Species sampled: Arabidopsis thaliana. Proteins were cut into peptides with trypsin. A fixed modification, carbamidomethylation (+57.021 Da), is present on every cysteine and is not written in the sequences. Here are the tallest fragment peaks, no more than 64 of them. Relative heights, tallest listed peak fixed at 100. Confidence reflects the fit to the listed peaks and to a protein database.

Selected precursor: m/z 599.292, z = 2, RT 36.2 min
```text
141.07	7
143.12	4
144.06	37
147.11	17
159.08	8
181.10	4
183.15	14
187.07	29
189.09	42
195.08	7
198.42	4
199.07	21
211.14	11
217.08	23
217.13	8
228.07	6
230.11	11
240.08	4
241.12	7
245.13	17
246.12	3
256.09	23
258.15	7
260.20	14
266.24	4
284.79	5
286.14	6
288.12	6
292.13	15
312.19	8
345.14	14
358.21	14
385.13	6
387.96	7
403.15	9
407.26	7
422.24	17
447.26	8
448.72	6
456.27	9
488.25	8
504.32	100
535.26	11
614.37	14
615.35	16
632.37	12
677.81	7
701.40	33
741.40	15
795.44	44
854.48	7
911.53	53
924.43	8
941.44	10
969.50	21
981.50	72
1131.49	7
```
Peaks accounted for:
- 504.32: y4
- 981.50: y8
- 795.44: y6
- 189.09: a2
- 256.09: b3-H2O
- 217.08: b2
- 199.07: b2-H2O
- 147.11: y1
- 245.13: int. PF
- 615.35: y5-NH3
- 292.13: int. YQ
- 260.20: y2
- 358.21: int. PFL
- 632.37: y5
- 403.15: b4
- 217.13: int. PF-CO
- 159.08: int. TG
- 141.07: int. TG-H2O
- 407.26: y3
- 385.13: b4-H2O
- 288.12: int. TGE
What it could be:
#1 DTGEYQPFLK [99%]
Modifications: none
Share of listed intensity explained: 53%
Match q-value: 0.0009
Measured neutral mass: 1196.569 Da